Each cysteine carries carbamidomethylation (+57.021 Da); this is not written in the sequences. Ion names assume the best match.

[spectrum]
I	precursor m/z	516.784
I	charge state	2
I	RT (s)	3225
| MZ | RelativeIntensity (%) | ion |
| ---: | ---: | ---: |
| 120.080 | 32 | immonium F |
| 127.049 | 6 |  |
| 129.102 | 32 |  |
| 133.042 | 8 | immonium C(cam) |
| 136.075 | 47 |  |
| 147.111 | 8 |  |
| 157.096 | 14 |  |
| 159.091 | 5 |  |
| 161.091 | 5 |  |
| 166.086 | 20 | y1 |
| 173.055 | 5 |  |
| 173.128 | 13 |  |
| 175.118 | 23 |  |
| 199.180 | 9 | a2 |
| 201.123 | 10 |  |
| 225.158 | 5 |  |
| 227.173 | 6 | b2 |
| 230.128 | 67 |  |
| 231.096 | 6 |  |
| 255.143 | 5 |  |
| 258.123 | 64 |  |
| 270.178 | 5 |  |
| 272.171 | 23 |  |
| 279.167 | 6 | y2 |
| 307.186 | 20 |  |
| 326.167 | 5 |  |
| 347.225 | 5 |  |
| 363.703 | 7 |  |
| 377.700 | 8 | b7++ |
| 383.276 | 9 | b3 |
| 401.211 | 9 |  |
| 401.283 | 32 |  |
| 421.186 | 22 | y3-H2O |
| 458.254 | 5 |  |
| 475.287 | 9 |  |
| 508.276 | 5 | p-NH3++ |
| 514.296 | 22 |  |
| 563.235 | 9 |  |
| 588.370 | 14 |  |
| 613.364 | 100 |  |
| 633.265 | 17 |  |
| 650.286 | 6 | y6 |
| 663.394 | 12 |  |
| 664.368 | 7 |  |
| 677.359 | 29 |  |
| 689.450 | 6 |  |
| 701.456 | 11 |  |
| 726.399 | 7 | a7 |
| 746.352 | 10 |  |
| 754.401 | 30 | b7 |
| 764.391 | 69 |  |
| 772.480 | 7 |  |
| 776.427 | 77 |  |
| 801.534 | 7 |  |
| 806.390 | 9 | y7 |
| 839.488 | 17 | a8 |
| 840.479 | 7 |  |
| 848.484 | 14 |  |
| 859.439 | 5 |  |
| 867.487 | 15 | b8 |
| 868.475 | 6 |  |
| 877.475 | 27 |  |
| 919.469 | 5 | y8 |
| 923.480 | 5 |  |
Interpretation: ILRPGGCLF (confidence 65%)
Precursor neutral mass: 1031.553 Da

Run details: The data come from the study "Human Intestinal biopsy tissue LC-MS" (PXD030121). The sample was obtained from Homo sapiens. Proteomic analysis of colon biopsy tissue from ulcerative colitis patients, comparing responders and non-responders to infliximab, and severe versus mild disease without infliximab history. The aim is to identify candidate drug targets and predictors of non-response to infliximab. Sample details: material: colon biopsy tissue; clinical group: severe ulcerative colitis; treatment: none (no infliximab history). Peptides were produced with trypsin as the protease. Acquisition: HCD on Orbitrap Exploris 480.